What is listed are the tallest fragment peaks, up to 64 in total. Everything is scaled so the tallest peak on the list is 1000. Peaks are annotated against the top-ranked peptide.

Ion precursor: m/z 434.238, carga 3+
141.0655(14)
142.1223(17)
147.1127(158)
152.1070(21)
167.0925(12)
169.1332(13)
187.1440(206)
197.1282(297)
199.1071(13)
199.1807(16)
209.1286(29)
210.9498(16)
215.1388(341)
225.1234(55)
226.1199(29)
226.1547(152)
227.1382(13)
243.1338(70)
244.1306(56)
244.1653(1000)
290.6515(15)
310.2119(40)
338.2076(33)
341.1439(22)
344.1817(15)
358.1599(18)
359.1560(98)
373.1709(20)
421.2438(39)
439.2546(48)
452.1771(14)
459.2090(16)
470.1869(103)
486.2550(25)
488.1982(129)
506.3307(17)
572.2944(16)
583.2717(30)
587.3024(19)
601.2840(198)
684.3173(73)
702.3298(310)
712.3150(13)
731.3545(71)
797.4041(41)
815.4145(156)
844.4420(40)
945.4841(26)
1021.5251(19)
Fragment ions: 147.1127 is y1, 244.1653 is y2, 731.3545 is y6, 844.4420 is y7, 945.4841 is y8, 243.1338 is b2, 226.1547 is y2-H2O, 227.1382 is y2-NH3, 225.1234 is b2-H2O, 338.2076 is b3-H2O, 439.2546 is b4-H2O, 215.1388 is a2, 244.1306 is internal-DK, 344.1817 is internal-TLE, 358.1599 is internal-LED, 359.1560 is internal-DKD, 373.1709 is internal-EDK, 459.2090 is internal-TLED, 486.2550 is internal-LEDK, 488.1982 is internal-EDKD
Call: ELLTLEDKDPK
ID confidence: secure
PTMs: none
Theoretical neutral mass: 1299.6922 Da
Intensity explained: 57%
Bonds covered: 6 of 10
Source protein: Small ribosomal subunit protein uS4 (rps-9, Q20228)
Taxon: Caenorhabditis elegans
Measured neutral mass: 1299.692 Da
Residues the ladder does not order: E1-L2, E6-D9

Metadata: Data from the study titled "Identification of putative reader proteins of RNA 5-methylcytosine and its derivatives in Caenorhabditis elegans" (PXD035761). organism=Caenorhabditis elegans. Recorded for this sample: material: whole worm lysate, RNA bait pulldown; time: gravid adult; medium: NGM plates with E. coli HB101. Digestion: trypsin. The measurements were made on Q Exactive. Charge deconvolution was applied to those fragments whose charge was readable.